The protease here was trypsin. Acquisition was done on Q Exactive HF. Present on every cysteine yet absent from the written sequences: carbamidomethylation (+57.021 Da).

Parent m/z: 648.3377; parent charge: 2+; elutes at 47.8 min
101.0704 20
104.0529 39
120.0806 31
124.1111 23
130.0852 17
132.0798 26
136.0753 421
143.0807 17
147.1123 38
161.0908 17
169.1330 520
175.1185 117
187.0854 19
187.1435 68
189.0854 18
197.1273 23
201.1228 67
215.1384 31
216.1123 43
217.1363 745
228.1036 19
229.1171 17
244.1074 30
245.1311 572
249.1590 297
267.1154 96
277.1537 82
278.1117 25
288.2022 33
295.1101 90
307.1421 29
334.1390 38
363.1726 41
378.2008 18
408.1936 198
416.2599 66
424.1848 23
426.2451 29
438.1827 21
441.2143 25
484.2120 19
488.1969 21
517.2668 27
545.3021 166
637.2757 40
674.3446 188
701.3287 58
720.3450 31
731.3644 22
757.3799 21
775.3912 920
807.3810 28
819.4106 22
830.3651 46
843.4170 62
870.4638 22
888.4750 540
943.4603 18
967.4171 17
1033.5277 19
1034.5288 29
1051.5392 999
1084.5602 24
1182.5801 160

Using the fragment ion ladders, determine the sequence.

A neutral mass of 1294.661 Da follows from the precursor at m/z 648.3377 with charge 2+.

y ions, from the C-terminus, starting at water plus a proton (19.018):
y1 175.1185: +156.1007 = R
y2 288.2022: +113.0837 = L/I
y3 416.2599: +128.0577 = Q
y4 545.3021: +129.0422 = E
y5 674.3446: +129.0425 = E
y6 775.3912: +101.0466 = T
y7 888.4750: +113.0838 = L/I
y8 1051.5392: +163.0642 = Y
y9 1182.5801: +131.0409 = M
Remaining mass between the last y ion and MH+: 113.09 = L/I

Start at 1.007 (a proton) and follow the b series from the N-terminus:
b2 245.1311: +244.1238 = a gap consistent with F + P, or L/I + M
b3 408.1936: +163.0625 = Y

With a calculated mass of 1294.659 Da, IMYITEEQIR is the matched peptide. Note that the steps do not separate L from I.

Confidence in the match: confident
Ion assignments: 101.0704 -> Imm-Q | 104.0529 -> Imm-M | 136.0753 -> Imm-Y | 175.1185 -> y1+ | 187.1435 -> int(IT-CO) | 197.1273 -> int(IT-H2O) | 215.1384 -> int(IT) | 217.1363 -> a2+ | 245.1311 -> b2+ | 249.1590 -> int(YI-CO) | 267.1154 -> int(MY-CO) | 277.1537 -> int(YI) | 288.2022 -> y2+ | 295.1101 -> int(MY) | 378.2008 -> int(YIT) | 408.1936 -> b3+ | 416.2599 -> y3+ | 488.1969 -> int(TEEQ) | 517.2668 -> y8-H2O++ | 545.3021 -> y4+ | 674.3446 -> y5+ | 757.3799 -> y6-H2O+ | 775.3912 -> y6+ | 870.4638 -> y7-H2O+ | 888.4750 -> y7+ | 1033.5277 -> y8-H2O+ | 1051.5392 -> y8+ | 1182.5801 -> y9+